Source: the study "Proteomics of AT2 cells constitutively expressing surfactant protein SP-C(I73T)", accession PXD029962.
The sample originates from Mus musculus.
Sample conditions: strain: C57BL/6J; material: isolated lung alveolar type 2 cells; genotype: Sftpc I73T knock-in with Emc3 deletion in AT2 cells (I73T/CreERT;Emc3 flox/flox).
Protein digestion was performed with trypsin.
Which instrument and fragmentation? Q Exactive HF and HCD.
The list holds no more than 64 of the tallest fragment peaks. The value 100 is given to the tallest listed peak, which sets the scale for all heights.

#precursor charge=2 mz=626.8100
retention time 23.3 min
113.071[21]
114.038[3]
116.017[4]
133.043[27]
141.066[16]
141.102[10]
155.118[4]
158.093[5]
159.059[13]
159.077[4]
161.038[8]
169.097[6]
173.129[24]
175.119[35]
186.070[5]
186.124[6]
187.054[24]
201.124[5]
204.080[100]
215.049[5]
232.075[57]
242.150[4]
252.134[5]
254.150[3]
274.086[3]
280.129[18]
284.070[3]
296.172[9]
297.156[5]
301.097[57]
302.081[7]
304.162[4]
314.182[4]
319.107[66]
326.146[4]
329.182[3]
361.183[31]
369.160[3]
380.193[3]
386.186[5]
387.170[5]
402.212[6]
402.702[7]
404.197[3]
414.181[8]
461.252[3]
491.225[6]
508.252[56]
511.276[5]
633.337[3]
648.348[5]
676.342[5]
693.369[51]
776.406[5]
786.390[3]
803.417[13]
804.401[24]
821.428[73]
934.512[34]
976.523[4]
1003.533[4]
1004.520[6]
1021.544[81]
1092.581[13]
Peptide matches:
  C(cam)ASIQK(cam)FGER, 45%
  C(cam)ASLQK(cam)FGER, 45%
Precursor neutral mass: 1251.605 Da
Assigned peaks for the leading candidate:
175.12 → y1
304.16 → y2
361.18 → y3
508.25 → y4
693.37 → y5
821.43 → y6
934.51 → y7
1021.54 → y8
511.28 → y8++
1092.58 → y9
232.08 → b2
319.11 → b3
158.09 → y1-NH3
491.23 → y4-NH3
676.34 → y5-NH3
803.42 → y6-H2O
804.40 → y6-NH3
402.21 → y6-H2O++
402.70 → y6-NH3++
1003.53 → y8-H2O
1004.52 → y8-NH3
301.10 → b3-H2O
414.18 → b4-H2O
133.04 → a1
204.08 → a2
141.07 → internal AS-H2O
159.08 → internal AS
173.13 → internal SI-CO
201.12 → internal SI
242.15 → internal IQ
314.18 → internal QK(cam)
329.18 → internal SIQ
461.25 → internal QK(cam)F